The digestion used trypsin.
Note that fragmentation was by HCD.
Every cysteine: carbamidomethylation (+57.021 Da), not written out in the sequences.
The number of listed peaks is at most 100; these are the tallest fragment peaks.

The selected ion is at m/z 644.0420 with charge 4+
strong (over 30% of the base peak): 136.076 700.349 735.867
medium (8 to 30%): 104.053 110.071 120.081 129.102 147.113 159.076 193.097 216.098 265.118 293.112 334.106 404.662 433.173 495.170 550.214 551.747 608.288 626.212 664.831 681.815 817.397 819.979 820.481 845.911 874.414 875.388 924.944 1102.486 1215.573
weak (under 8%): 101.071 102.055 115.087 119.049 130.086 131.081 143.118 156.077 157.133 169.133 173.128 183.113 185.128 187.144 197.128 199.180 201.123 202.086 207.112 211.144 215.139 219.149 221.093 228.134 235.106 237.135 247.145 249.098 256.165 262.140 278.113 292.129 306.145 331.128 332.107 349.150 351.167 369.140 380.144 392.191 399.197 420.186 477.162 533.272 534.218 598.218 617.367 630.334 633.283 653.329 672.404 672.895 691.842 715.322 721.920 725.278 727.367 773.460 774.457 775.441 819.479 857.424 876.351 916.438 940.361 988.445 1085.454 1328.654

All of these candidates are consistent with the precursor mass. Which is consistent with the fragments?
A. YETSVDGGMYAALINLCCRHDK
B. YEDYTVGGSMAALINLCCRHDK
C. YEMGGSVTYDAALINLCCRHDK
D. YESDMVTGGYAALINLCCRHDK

D, peptide YESDMVTGGYAALINLCCRHDK. Series b and y, matched ions: 16 for A, 14 for B, 14 for C and 23 for D.

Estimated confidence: 99%
Peak identities:
  102.06 E immonium
  104.05 M immonium
  110.07 H immonium
  129.10 y1-H2O
  130.09 y1-NH3
  131.08 internal TG-CO
  136.08 Y immonium
  147.11 y1
  157.13 internal AL-CO
  159.08 internal TG
  173.13 internal VT-CO
  183.11 internal VT-H2O
  185.13 internal AL
  193.10 internal GY-CO
  201.12 internal VT
  207.11 internal YA-CO
  216.10 internal TGG
  221.09 internal GY
  228.13 internal IN
  235.11 internal YA
  256.17 internal AAL
  262.14 y2
  265.12 a2
  278.11 internal GGY
  292.13 internal GYA
  293.11 b2
  306.15 internal YAA
  332.11 internal ESD
  334.11 internal SDM
  349.15 internal GGYA
  380.14 b3
  399.20 y3
  433.17 internal SDMV
  477.16 b4-H2O
  495.17 b4
  551.75 y8^2
  598.22 a5
  608.29 y9^2
  626.21 b5
  664.83 y10^2
  691.84 y11-NH3^2
  700.35 y11^2
  715.32 y5
  725.28 b6
  735.87 y12^2
  817.40 y13^2
  845.91 y14^2
  874.41 y15^2
  916.44 y16-NH3^2
  924.94 y16^2
  940.36 b9
  988.45 y7
  1085.45 y8-NH3
  1102.49 y8
  1215.57 y9
  1328.65 y10